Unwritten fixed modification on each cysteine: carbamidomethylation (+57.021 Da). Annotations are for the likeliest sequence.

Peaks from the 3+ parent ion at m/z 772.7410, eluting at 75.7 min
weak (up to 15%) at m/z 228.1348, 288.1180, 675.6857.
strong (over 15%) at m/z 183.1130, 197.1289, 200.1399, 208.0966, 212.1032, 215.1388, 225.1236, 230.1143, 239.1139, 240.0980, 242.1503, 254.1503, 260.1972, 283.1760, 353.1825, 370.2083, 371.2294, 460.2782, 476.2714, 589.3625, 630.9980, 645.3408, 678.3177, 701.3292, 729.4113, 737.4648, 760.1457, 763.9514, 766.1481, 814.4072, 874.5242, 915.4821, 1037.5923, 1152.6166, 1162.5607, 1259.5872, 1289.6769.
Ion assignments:
  200.1399 int QV-CO
  225.1236 b2-NH3
  228.1348 int QV
  242.1503 b2
  260.1972 y2
  288.1180 int TGE
  353.1825 b3-NH3
  370.2083 b3
  371.2294 y3-H2O
  476.2714 y4
  589.3625 y5
  645.3408 y11²⁺
  874.5242 y8
  1037.5923 y9
  1152.6166 y10
  1289.6769 y11
Putative IDs:
1) LQQVGTTGEIHDYTALISELK: 0.90
Modified residues: none
Formula: C102H166N26O35
Calculated monoisotopic mass: 2315.2009 Da
Mass error: +0.1 ppm
Share of listed intensity explained: 50%
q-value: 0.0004
Peptide ends: one end was not made by the enzyme
Order not shown by the fragments: L1-Q2, V4-I10, T14-L16, S18-E19, L20-K21

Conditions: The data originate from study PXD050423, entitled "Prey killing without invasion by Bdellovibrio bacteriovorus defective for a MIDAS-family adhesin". Urea denaturation, TCEP reduction, chloroacetamide alkylation, LysC and trypsin digestion, C18 stage-tip desalting; nanoLC (C18, 120 min gradient) on Q Exactive, DDA, HCD. The peptides come from proteins digested with trypsin. Note that the data were acquired on Q Exactive with HCD fragmentation.